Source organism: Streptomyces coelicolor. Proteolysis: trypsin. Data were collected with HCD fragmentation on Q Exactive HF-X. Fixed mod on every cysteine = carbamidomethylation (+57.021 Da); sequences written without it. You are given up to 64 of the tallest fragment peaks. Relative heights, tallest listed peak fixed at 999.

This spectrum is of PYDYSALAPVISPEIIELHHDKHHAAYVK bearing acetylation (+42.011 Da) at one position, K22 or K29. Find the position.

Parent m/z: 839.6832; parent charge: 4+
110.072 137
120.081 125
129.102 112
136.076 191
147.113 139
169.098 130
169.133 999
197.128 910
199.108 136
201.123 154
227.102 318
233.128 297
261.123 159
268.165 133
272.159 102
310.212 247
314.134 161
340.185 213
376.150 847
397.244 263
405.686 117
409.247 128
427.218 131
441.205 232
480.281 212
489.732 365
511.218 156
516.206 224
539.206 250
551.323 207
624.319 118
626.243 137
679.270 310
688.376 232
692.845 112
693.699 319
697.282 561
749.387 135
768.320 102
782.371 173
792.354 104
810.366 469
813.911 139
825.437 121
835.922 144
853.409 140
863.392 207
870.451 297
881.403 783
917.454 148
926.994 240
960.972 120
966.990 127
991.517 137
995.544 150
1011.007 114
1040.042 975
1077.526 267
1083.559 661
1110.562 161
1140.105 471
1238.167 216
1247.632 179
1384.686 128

On the basis of y4+ at 480.281, y5+ at 551.323 and y6+ at 688.376, the site that fits is K22, not K29. It sits on K22: PYDYSALAPVISPEIIELHHDK[Acetyl]HHAAYVK.

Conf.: 0.99
Fragment annotation:
110.072 immonium H
129.102 y1-H2O+
136.076 immonium Y
147.113 y1+
169.098 int. AP
169.133 int. PV-CO
197.128 int. PV
199.108 int. PE-CO
201.123 int. IS
227.102 int. PE
233.128 a2+
261.123 b2+
268.165 int. APV
272.159 int. SAL
310.212 int. PVI
314.134 int. SPE
340.185 int. PEI
376.150 b3+
397.244 int. PVIS
409.247 y3+
427.218 int. ISPE
480.281 y4+
551.323 y5+
624.319 y10++
626.243 b5+
679.270 b6-H2O+
688.376 y6+
692.845 y11++
693.699 y17+++
697.282 b6+
749.387 y12++
782.371 a7+
792.354 b7-H2O+
810.366 b7+
813.911 y13++
825.437 y7+
853.409 a8+
863.392 b8-H2O+
870.451 y14++
881.403 b8+
926.994 y15++
991.517 y16++
995.544 y8+
1040.042 y17++
1077.526 b10+
1083.559 y18++
1110.562 y9+
1140.105 y19++
1238.167 y21++
1247.632 y10+
1384.686 y11+